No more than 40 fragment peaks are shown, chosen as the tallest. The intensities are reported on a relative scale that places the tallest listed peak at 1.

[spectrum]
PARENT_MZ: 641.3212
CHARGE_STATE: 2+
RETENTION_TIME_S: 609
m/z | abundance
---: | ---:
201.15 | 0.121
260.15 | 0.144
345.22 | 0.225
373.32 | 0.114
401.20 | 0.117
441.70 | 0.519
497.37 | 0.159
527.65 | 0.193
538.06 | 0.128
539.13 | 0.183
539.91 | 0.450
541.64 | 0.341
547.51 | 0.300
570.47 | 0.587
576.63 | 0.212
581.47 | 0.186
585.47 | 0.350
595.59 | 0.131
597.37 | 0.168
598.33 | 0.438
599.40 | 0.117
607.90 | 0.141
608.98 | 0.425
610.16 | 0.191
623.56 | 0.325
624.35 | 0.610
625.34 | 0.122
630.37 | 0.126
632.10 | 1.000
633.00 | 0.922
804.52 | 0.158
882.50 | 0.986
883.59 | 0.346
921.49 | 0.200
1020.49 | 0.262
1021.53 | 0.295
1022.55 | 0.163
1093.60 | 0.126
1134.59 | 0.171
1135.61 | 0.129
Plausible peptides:
- TSATNEM[+15.9949]TALVK | strong, 90%
Modified residues: oxidation on M7
Molecular formula: C52H92N14O21S
Calculated monoisotopic mass: 1280.6282 Da
Precursor mass error: -0.3 ppm
Backbone bonds with an ion: 3 of 11
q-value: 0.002
Protein match: Mitochondrial RNA binding complex 1 subunit domain-containing protein (Tb07.29K4.480, Q57VS6)
Protein positions: 167-178
Precursor neutral mass: 1280.628 Da
Order not shown by the fragments: T1-S2, N5-K12
Fragment matches: 260.15 (b3) | 547.51 (y10^2) | 632.10 (precursor-H2O^2) | 921.49 (y8) | 1093.60 (y10)

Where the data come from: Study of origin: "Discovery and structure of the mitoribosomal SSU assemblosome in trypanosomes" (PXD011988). Sample species: Trypanosoma brucei brucei TREU927. Peptides were produced with trypsin as the protease. Mass spectrometer: LTQ Orbitrap Elite. Low-resolution MS/MS; allow 0.5 m/z on fragment masses.